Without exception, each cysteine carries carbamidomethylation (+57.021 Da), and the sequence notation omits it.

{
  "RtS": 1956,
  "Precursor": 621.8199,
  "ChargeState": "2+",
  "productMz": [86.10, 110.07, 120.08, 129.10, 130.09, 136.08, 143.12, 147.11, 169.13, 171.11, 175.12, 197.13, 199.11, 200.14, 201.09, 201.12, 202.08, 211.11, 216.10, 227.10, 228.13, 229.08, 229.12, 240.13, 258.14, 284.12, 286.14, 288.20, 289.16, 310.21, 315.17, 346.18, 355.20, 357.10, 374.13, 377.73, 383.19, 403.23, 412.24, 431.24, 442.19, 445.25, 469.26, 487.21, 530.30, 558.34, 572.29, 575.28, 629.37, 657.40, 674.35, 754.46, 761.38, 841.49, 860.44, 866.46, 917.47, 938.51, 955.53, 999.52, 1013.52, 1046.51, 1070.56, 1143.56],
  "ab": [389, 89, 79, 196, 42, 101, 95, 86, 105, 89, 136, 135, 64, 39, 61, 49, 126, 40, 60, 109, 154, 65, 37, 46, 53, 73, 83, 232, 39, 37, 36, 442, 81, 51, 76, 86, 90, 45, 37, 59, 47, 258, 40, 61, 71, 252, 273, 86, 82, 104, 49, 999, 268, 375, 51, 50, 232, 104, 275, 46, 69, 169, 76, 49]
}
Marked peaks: imm. L/I = 86.10 | a2 = 169.13 | y1 = 175.12 | b2 = 197.13 | PEG internal = 284.12 | EGV internal = 286.14 | y2 = 288.20 | a4 = 355.20 | b4 = 383.19 | y3 = 403.23 | y11++ = 572.29 | y5 = 575.28 | y6 = 674.35 | y7 = 761.38 | y8 = 860.44 | y9 = 917.47 | y10 = 1046.51 | y11 = 1143.56
Sequence: VPEGVSVGDDLR (confident)
PTMs: none
Elemental formula: C52H87N15O20
Mass error: +0.1 ppm
Intensity explained: 32%
Backbone bonds with an ion: 10 of 11
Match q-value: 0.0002
Termini: one end was not made by the enzyme
Order not shown by the fragments: G8-D9

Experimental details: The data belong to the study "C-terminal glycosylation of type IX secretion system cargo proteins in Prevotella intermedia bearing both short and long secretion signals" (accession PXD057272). This one is from Prevotella intermedia ATCC 25611 = DSM 20706. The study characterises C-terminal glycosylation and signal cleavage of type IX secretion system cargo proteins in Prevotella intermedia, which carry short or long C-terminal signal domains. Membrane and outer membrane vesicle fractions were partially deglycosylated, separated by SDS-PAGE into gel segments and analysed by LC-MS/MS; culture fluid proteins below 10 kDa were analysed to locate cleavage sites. Sample conditions: strain: ATCC 25611; medium: brain-heart infusion and tryptic soy broth with hemin, vitamin K and cysteine; time: 24 h growth. Digestion: trypsin. Measured on Orbitrap Fusion Lumos.